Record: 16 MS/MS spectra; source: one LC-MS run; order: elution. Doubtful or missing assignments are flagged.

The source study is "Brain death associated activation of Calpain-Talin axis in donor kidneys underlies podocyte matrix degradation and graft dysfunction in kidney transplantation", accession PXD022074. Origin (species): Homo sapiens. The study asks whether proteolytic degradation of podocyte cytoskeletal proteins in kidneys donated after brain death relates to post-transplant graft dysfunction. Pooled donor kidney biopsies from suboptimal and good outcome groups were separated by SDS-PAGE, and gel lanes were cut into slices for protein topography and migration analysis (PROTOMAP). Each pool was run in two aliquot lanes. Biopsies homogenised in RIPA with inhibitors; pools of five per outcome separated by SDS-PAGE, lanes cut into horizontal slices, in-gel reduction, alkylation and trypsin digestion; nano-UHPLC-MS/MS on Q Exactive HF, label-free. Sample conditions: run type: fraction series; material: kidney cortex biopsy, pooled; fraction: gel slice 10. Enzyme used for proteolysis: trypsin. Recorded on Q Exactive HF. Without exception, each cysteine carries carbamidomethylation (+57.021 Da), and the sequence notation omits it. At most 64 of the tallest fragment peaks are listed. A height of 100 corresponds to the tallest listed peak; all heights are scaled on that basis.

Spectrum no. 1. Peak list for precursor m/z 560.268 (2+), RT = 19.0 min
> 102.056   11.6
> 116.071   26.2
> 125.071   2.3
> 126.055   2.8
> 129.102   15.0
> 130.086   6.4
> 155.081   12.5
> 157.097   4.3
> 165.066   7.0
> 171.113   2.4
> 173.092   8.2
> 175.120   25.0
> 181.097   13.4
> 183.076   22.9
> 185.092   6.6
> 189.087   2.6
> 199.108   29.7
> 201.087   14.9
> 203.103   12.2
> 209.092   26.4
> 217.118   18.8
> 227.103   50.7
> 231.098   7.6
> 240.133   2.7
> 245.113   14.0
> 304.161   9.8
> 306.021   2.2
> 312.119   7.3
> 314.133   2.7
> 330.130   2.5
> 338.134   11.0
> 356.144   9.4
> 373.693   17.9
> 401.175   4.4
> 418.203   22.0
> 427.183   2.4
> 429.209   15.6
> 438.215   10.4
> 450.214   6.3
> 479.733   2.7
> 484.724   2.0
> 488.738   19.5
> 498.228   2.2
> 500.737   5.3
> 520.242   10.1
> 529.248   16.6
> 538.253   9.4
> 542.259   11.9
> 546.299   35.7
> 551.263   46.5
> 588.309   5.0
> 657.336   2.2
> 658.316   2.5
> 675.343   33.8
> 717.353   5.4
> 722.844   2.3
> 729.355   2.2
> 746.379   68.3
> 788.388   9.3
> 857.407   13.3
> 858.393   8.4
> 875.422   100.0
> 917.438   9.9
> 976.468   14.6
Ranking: unidentified
Observed mass: 1118.521 Da

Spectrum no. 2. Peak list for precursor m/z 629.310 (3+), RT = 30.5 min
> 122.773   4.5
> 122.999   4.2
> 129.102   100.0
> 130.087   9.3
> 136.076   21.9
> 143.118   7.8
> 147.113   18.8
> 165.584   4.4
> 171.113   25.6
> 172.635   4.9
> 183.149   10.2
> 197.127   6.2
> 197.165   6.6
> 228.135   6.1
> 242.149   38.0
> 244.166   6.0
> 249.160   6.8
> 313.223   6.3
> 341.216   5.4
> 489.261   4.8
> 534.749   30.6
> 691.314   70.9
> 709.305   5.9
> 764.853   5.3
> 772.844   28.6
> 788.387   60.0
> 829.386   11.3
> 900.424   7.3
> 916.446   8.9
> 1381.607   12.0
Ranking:
- KVIYPTDSRGEFCGQK isolated at M+1 (90%)
Formula: C82H129N23O26S | Observed mass: 1884.908 Da (M+1 peak)
Peaks accounted for: 147.113 (y1); 534.749 (y9++); 1381.607 (y12); 691.314 (y12++); 772.844 (y13++); 829.386 (y14++); 129.102 (y1-H2O); 130.087 (y1-NH3); 136.076 (imm(Y))

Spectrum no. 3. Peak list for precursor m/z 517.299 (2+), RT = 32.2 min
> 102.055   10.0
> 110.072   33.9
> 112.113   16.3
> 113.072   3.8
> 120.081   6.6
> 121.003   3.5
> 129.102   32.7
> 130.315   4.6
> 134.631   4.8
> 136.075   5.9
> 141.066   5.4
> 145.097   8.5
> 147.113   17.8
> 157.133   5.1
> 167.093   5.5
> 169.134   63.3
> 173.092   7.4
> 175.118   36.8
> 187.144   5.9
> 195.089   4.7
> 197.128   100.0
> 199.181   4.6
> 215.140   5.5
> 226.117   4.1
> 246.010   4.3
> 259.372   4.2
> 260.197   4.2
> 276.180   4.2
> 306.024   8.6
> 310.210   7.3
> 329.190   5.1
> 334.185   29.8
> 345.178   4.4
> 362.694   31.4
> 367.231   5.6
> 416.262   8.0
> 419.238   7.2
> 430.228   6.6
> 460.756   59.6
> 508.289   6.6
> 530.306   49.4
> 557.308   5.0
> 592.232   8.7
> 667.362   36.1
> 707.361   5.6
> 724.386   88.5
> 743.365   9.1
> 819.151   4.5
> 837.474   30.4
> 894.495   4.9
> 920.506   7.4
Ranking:
- (+26)-LGLGHNQIR (50%)
- another sequence or form (50%)
Observed mass: 1032.583 Da
Peaks accounted for: 175.118 (y1); 416.262 (y3); 530.306 (y4); 667.362 (y5); 334.185 (y5++); 724.386 (y6); 362.694 (y6++); 837.474 (y7); 419.238 (y7++); 894.495 (y8); 197.128 (b2); 310.210 (b3); 367.231 (b4); 707.361 (y6-NH3); 112.113 (a1); 169.134 (a2); 508.289 (precursor-H2O++); 167.093 (internal GH-CO); 195.089 (internal GH); 110.072 (imm(H))

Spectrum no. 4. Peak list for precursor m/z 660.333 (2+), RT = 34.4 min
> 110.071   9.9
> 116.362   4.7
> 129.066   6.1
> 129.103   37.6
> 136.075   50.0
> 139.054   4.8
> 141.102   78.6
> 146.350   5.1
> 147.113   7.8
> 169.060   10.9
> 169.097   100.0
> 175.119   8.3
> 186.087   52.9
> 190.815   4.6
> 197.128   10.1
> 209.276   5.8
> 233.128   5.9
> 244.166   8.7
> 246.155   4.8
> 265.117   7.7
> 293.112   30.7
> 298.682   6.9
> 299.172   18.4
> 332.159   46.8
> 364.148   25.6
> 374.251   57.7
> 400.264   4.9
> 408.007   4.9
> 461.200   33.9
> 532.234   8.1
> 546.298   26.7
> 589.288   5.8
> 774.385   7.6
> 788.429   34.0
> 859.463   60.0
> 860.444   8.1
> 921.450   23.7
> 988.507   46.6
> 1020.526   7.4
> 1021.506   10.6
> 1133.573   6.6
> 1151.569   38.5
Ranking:
- (+26)-AAYEAELGDARK (85%)
- another sequence or form (15%)
Observed mass: 1318.651 Da
Peaks accounted for: 147.113 (y1); 374.251 (y3); 546.298 (y5); 788.429 (y7); 859.463 (y8); 988.507 (y9); 1151.569 (y10); 169.097 (b2); 332.159 (b3); 461.200 (b4); 129.103 (y1-H2O); 141.102 (a2); 265.117 (internal YE-CO); 293.112 (internal YE); 364.148 (internal AYE); 136.075 (imm(Y))

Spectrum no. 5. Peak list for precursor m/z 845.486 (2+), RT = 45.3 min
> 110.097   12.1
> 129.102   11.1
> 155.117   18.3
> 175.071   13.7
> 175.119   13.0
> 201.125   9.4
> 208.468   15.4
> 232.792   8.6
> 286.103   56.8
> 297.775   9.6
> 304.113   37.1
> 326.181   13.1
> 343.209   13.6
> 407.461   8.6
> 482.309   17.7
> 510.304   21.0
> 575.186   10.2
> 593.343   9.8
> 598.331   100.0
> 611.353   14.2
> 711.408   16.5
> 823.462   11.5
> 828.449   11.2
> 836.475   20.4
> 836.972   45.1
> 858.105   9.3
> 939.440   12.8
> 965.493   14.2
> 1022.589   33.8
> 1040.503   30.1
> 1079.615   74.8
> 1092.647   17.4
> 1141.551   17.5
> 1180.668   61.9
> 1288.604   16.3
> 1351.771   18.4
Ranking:
- (+26)-KGQGLTGPTLLPGTPAR (75%)
- another sequence or form (25%)
Observed mass: 1688.957 Da
Peaks accounted for: 175.119 (y1); 343.209 (y3); 598.331 (y6); 711.408 (y7); 1022.589 (y10); 1079.615 (y11); 1180.668 (y12); 155.117 (b1); 510.304 (b5); 611.353 (b6); 1092.647 (b11); 326.181 (y3-NH3); 593.343 (b6-H2O); 482.309 (a5); 836.475 (precursor-H2O++); 836.972 (precursor-NH3++)

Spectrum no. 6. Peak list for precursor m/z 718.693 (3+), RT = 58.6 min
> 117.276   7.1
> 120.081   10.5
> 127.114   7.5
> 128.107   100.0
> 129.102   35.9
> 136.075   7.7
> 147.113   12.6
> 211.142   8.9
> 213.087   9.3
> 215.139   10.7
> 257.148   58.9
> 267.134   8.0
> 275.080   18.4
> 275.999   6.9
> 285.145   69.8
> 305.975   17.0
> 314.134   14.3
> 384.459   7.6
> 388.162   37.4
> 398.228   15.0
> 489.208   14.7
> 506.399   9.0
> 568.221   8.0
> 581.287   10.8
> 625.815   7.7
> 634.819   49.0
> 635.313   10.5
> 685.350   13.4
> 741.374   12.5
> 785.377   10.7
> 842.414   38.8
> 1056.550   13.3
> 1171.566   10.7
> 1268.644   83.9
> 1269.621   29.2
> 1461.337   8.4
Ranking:
- (ac)-LEICNLTPDTLTSDTYKK (85%)
- another sequence or form (15%)
Formula: C93H152N22O34S | Observed mass: 2153.057 Da
Peaks accounted for: 147.113 (y1); 741.374 (y6); 842.414 (y7); 1056.550 (y9); 1171.566 (y10); 1268.644 (y11); 634.819 (y11++); 685.350 (y12++); 285.145 (b2); 398.228 (b3); 785.377 (b6); 129.102 (y1-H2O); 625.815 (y11-H2O++); 267.134 (b2-H2O); 128.107 (a1); 257.148 (a2); 213.087 (internal PD); 215.139 (internal LT); 275.080 (internal CN); 314.134 (internal TPD); 388.162 (internal ICN); 489.208 (internal CNLT); 136.075 (imm(Y))

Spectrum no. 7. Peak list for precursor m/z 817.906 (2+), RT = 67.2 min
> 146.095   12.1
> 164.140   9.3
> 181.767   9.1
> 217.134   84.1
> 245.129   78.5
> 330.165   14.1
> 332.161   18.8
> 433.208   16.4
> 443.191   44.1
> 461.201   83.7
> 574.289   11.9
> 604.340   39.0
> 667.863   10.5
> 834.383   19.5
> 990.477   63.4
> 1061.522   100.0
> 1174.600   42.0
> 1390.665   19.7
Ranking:
- (+26)-FASEIAGVDDLGTTGR (40%)
- another sequence or form (60%)
Observed mass: 1633.797 Da
Peaks accounted for: 604.340 (y6); 834.383 (y8); 990.477 (y10); 1061.522 (y11); 1174.600 (y12); 1390.665 (y14); 245.129 (b2); 332.161 (b3); 461.201 (b4); 574.289 (b5); 443.191 (b4-H2O); 146.095 (a1); 217.134 (a2); 433.208 (a4); 330.165 (internal SEI)

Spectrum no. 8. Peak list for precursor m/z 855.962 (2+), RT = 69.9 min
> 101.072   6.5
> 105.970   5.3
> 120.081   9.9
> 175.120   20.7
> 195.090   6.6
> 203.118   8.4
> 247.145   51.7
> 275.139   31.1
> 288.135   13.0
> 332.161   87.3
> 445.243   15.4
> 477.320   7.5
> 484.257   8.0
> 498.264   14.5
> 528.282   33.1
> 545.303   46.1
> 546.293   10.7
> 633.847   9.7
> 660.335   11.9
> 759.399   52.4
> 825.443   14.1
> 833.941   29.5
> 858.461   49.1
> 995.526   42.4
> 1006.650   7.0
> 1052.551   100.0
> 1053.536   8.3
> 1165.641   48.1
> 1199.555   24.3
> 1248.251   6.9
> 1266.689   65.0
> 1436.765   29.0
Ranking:
- (+26)-TFGLTLGHVVDEIQR (80%)
- another sequence or form (20%)
Observed mass: 1709.909 Da
Peaks accounted for: 175.120 (y1); 545.303 (y4); 660.335 (y5); 759.399 (y6); 858.461 (y7); 995.526 (y8); 498.264 (y8++); 1052.551 (y9); 1165.641 (y10); 1266.689 (y11); 633.847 (y11++); 1436.765 (y13); 275.139 (b2); 332.161 (b3); 445.243 (b4); 546.293 (b5); 528.282 (b5-H2O); 247.145 (a2); 195.090 (internal GH); 101.072 (imm(Q)); 120.081 (imm(F))

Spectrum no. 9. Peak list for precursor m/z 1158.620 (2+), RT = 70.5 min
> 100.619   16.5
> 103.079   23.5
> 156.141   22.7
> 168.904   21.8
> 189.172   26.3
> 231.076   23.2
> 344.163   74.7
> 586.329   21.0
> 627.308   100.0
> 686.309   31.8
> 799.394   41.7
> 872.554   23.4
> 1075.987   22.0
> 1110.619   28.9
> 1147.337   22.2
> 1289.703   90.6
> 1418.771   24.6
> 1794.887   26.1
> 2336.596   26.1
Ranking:
- (+26)-M(ox)GLVDQLVEPLGPGLKPPEER (40%)
- another sequence or form (60%)
Observed mass: 2315.225 Da
Peaks accounted for: 627.308 (y5); 1289.703 (y12); 1418.771 (y13); 231.076 (b2); 344.163 (b3); 686.309 (b6); 799.394 (b7)

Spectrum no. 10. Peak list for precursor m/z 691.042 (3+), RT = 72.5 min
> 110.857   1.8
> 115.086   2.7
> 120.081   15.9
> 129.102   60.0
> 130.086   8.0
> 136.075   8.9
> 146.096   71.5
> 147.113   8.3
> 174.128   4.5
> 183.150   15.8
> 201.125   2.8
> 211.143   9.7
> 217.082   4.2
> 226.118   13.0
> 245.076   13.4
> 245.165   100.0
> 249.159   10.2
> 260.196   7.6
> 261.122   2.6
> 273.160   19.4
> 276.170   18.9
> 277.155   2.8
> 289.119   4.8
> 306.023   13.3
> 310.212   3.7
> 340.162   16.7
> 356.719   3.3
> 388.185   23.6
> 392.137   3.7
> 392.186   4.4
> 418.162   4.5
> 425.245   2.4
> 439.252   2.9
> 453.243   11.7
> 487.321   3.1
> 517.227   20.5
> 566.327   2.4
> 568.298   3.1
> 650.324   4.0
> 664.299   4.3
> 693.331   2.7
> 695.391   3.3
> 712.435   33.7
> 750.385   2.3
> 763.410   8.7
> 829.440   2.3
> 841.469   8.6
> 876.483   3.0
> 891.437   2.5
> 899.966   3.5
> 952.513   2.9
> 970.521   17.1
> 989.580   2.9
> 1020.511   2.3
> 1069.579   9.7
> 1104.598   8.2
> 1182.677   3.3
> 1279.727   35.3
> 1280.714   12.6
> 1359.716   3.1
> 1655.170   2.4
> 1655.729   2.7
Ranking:
- (+26)-VFDEFKPLVEEPQNLIK (90%)
Observed mass: 2070.104 Da
Peaks accounted for: 147.113 (y1); 260.196 (y2); 487.321 (y4); 712.435 (y6); 356.719 (y6++); 841.469 (y7); 970.521 (y8); 1069.579 (y9); 1182.677 (y10); 1279.727 (y11); 899.966 (y15++); 273.160 (b2); 388.185 (b3); 517.227 (b4); 664.299 (b5); 129.102 (y1-H2O); 130.086 (y1-NH3); 952.513 (y8-H2O); 245.165 (a2); 183.150 (internal PL-CO); 211.143 (internal PL); 217.082 (internal DE-CO); 226.118 (internal PQ); 245.076 (internal DE); 276.170 (internal FK); 310.212 (internal PLV); 340.162 (internal PQN); 439.252 (internal PLVE); 453.243 (internal PQNL); 566.327 (internal PQNLI); 568.298 (internal PLVEE); 120.081 (imm(F))

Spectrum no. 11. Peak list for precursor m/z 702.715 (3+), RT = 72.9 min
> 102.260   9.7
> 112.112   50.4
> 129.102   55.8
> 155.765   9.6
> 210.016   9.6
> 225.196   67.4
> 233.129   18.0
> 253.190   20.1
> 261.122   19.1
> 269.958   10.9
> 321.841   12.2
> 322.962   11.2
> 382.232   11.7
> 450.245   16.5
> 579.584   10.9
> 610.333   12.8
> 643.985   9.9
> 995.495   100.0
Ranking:
- (+26)-LLEIDPYLKPYAVDFQR (40%)
- another sequence or form (60%)
Observed mass: 2105.123 Da
Peaks accounted for: 450.245 (y3); 995.495 (y8); 253.190 (b2); 382.232 (b3); 112.112 (a1); 225.196 (a2); 233.129 (internal PY-CO); 261.122 (internal PY)

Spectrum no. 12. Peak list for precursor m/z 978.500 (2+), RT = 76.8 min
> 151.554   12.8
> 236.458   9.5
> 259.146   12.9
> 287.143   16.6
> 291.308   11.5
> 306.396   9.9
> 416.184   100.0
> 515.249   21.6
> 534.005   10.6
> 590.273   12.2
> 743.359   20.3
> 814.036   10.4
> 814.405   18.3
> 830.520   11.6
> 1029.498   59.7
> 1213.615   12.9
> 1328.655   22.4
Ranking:
- (ac)-IMEVIDAITTTAQSHQR (40%)
- another sequence or form (60%)
Observed mass: 1954.985 Da
Peaks accounted for: 1029.498 (y9); 1213.615 (y11); 1328.655 (y12); 287.143 (b2); 416.184 (b3); 515.249 (b4); 743.359 (b6); 814.405 (b7); 259.146 (a2)

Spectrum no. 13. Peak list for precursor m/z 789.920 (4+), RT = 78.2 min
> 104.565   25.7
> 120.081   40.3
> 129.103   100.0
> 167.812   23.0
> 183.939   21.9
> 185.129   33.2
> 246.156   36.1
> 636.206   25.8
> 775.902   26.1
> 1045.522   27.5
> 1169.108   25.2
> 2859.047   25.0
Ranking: unidentified
Observed mass: 3155.651 Da

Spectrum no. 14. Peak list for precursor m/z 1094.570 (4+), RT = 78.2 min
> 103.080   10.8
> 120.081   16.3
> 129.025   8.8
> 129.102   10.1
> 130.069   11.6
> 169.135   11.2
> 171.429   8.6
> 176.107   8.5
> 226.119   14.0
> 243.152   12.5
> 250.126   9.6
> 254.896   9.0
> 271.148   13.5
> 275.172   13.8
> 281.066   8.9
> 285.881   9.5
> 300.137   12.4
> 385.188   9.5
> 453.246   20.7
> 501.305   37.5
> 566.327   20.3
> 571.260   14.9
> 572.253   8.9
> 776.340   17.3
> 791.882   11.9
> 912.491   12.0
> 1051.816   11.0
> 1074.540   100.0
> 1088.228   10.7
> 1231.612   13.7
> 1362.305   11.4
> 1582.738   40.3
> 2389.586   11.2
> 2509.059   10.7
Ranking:
- DKFLTPDFTSLDVLTFAGSGIPAGINIPNYDDLRQTEGFK isolated at M+2 (60%)
- another sequence or form (40%)
Observed mass: 4374.251 Da (M+2 peak)
Peaks accounted for: 176.107 (y3++); 1582.738 (y13); 791.882 (y13++); 1074.540 (y19++); 1231.612 (y23++); 129.102 (y1-H2O); 226.119 (b2-H2O); 453.246 (internal PAGIN); 566.327 (internal PAGINI); 120.081 (imm(F))

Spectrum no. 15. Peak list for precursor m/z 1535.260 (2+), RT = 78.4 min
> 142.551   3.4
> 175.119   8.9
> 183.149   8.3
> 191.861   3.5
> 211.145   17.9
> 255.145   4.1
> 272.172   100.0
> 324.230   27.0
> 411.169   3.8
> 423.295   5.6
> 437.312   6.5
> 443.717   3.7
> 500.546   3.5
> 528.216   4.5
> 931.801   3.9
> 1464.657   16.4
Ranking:
- IPIIVGDYGPMWVYPTSTFDCVVADPR isolated at M+1 (60%)
- another sequence or form (40%)
Observed mass: 3068.505 Da (M+1 peak)
Peaks accounted for: 175.119 (y1); 272.172 (y2); 211.145 (b2); 324.230 (b3); 437.312 (b4); 255.145 (y2-NH3); 183.149 (a2); 423.295 (internal PIIV)

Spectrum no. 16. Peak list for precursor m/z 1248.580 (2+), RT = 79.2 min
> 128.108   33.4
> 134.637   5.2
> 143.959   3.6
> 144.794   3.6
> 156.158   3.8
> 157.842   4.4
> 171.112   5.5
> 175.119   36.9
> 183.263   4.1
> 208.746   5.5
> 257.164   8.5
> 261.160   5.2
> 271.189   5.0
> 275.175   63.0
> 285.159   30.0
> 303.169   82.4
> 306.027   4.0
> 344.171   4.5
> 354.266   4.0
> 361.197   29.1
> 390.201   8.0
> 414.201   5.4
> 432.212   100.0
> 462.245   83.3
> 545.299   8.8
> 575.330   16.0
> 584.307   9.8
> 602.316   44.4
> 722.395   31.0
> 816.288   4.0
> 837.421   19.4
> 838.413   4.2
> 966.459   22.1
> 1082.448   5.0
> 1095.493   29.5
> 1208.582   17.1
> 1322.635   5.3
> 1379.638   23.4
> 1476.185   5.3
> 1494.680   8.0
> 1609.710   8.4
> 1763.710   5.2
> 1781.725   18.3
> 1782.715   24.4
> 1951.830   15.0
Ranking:
- (ac)-IFELGLGDDDGNLEEDFITWR (85%)
- another sequence or form (15%)
Formula: C112H162N26O39 | Observed mass: 2495.145 Da
Peaks accounted for: 175.119 (y1); 361.197 (y2); 462.245 (y3); 575.330 (y4); 722.395 (y5); 837.421 (y6); 966.459 (y7); 1095.493 (y8); 1208.582 (y9); 1322.635 (y10); 1379.638 (y11); 1494.680 (y12); 1609.710 (y13); 303.169 (b2); 432.212 (b3); 545.299 (b4); 602.316 (b5); 344.171 (y2-NH3); 285.159 (b2-H2O); 414.201 (b3-H2O); 584.307 (b5-H2O); 128.108 (a1); 275.175 (a2); 171.112 (internal LG); 261.160 (internal FI); 390.201 (internal FEL)